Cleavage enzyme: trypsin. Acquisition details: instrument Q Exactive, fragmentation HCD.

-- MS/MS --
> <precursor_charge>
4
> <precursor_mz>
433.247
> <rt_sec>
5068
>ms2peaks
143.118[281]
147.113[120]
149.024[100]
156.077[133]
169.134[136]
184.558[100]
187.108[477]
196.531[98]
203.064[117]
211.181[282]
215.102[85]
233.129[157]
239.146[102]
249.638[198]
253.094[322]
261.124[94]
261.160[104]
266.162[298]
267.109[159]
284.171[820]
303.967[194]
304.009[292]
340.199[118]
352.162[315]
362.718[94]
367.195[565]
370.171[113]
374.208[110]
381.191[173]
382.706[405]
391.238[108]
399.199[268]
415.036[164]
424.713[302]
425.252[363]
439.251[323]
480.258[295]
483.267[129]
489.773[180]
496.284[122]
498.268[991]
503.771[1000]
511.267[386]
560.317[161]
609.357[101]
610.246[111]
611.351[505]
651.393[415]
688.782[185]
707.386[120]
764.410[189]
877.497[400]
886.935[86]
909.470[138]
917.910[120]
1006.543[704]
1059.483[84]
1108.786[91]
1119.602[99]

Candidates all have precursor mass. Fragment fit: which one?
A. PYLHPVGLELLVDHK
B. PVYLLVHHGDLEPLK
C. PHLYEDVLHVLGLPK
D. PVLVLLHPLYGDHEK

Option: A; peptide: PYLHPVGLELLVDHK. Number of matched b and y ions: 18 for A, 1 for B, 2 for C and 1 for D.

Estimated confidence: near certain
What each peak is:
147.113	y1+
187.108	internal VD-CO
215.102	internal VD
233.129	a2+
249.638	y4++
253.094	internal DH
261.124	b2+
266.162	y2-H2O+
284.171	y2+
352.162	internal VDH
362.718	y6++
374.208	b3+
381.191	y3-H2O+
382.706	b7++
399.199	y3+
439.251	b8++
480.258	y4-H2O+
498.268	y4+
503.771	b9++
511.267	b4+
560.317	b10++
609.357	internal PVGLEL
611.351	y5+
707.386	b6+
764.410	b7+
877.497	b8+
1006.543	b9+